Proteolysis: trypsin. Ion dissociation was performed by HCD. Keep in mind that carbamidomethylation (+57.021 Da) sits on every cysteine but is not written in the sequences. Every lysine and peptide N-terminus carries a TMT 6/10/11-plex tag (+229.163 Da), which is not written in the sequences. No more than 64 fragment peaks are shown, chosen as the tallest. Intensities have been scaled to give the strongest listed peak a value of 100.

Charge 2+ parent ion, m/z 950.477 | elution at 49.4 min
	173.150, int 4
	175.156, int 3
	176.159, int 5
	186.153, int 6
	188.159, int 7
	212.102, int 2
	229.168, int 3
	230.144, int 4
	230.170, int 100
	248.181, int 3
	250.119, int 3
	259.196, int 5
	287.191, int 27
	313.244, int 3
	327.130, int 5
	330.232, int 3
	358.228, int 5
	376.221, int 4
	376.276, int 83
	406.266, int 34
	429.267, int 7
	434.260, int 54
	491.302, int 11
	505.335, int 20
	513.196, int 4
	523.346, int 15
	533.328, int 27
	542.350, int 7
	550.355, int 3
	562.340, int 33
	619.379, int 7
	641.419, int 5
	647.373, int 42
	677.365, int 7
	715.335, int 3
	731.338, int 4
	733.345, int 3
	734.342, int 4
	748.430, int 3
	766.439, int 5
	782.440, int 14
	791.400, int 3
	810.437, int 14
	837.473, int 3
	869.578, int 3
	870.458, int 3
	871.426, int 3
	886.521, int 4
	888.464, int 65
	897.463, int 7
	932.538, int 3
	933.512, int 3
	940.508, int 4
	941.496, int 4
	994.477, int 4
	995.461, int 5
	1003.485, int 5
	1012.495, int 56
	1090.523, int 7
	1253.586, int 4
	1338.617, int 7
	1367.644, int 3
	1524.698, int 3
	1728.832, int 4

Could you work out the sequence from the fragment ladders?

At charge 2+, a precursor m/z of 950.477 gives a neutral mass of 1898.939 Da.

Beginning at water plus a proton (19.018), read the y ions from the C-terminus:
y1 376.276: +357.258 = K(+229.16)
y2 491.302: +115.026 = D
y3 562.340: +71.038 = A
y4 677.365: +115.025 = D
y6 888.464: +211.099 = a gap that may be N + P (this step gives no order)
y7 1003.485: +115.021 = D
y8 1090.523: +87.038 = S
y9 1253.586: +163.063 = Y
Taking the last y ion from MH+ leaves 646.36 = a gap, not read here

b ladder from the N-terminus, baseline proton = 1.007:
b1 287.191: +286.184 = G with the terminal +229.16
b2 434.260: +147.069 = F
b3 533.328: +99.068 = V
b4 647.373: +114.045 = N
b5 810.437: +163.064 = Y
b6 897.463: +87.026 = S
b7 1012.495: +115.032 = D
b? 1338.617: +326.122 = tentatively Y + Y
MH+ - H2O - last b ion: 543.32 = a gap that may be K(+229.16) + W (this step gives no order)

Reading, N- to C-terminus: GFVNYSD{211.099}DADK (unresolved stretches are given as masses).

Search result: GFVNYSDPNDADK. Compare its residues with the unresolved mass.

Gap 211.099 -> PN (211.096)
Whole peptide: calculated 1898.942 Da, measured 1898.939.

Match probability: 0.99
What each peak is: y1 at 376.276 | y2 at 491.302 | y3 at 562.340 | y4 at 677.365 | y6 at 888.464 | y7 at 1003.485 | y8 at 1090.523 | y9 at 1253.586 | b1 at 287.191 | b2 at 434.260 | b3 at 533.328 | b4 at 647.373 | b5 at 810.437 | b6 at 897.463 | b7 at 1012.495 | b10 at 1338.617 | y6-H2O at 870.458 | b7-H2O at 994.477 | b7-NH3 at 995.461 | a1 at 259.196 | a2 at 406.266 | a3 at 505.335 | a4 at 619.379 | a5 at 782.440 | int. PN at 212.102 | int. DPN at 327.130 | int. PNDAD at 513.196 | cleaved tag at 230.170